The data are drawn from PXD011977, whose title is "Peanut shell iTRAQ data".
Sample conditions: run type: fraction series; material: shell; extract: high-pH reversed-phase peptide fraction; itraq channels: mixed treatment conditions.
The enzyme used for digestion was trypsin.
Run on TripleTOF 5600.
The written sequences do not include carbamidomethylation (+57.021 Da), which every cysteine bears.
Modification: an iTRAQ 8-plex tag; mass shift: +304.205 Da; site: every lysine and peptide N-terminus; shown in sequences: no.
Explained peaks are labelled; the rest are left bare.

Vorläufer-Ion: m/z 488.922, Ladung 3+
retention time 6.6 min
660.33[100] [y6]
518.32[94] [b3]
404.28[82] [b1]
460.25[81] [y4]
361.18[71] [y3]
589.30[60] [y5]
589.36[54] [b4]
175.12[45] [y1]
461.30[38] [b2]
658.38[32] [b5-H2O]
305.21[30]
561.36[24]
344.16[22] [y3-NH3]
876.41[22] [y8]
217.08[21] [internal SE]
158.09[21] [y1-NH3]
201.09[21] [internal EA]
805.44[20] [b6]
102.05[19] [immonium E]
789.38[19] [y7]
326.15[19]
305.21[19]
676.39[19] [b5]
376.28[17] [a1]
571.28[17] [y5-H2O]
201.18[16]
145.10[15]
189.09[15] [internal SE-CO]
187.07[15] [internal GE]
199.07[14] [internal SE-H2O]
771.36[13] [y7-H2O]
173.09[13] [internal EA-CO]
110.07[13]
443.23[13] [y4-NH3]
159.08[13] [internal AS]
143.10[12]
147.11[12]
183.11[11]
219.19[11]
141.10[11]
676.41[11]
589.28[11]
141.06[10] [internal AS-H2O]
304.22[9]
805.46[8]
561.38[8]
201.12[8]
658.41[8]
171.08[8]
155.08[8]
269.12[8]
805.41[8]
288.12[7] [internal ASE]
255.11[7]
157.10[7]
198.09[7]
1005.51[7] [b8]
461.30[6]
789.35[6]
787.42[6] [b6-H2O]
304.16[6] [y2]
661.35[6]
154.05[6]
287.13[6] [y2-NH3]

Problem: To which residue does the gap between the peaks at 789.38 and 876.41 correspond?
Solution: A gap of 87.03 fits serine (S), residue mass 87.03.

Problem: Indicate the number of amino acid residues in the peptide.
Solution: 12 amino acid residues.

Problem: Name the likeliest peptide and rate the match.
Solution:
1) VGGASEAEVGER (confidence 99%)

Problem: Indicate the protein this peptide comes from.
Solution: Chaperonin CPN60-like 2 (Ahy_B09g095227, A0A444XD96), residues 411 to 422; it is shared, with other genes numbering 1.

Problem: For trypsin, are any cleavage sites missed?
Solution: Missed cleavages: none.